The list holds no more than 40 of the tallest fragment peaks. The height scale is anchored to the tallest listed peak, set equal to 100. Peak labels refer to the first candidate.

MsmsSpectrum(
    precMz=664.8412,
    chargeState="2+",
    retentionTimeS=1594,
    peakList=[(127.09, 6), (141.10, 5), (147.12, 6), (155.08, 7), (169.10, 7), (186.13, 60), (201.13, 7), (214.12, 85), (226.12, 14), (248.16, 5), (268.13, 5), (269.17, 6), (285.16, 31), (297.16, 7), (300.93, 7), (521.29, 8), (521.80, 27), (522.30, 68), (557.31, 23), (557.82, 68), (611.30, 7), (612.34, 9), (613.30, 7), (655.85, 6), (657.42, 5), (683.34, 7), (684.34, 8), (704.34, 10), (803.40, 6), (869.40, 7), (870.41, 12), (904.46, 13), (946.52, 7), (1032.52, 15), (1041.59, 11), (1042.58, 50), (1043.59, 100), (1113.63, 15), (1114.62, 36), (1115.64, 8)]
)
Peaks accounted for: 127.09 [a2] | 155.08 [b2] | 226.12 [b3] | 269.17 [a4] | 297.16 [b4] | 704.34 [y6] | 904.46 [y8] | 1032.52 [y10]
ID: GPAAGATVADTQNR
Posterior probability: 85%
Mods: none | Molecular formula: C53H89N19O21 | Matched intensity: 10% | Bonds covered: 5 of 13 | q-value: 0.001 | Observed mass: 1327.668 Da | Peptide ends: one end was not made by the enzyme

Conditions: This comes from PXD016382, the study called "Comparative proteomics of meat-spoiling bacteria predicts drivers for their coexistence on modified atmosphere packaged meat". Conditions of this sample: material: bacterial cells; medium: meat simulation medium; time: exponential growth phase. Enzyme: trypsin. Instrument = Q Exactive HF-X; fragmentation = HCD.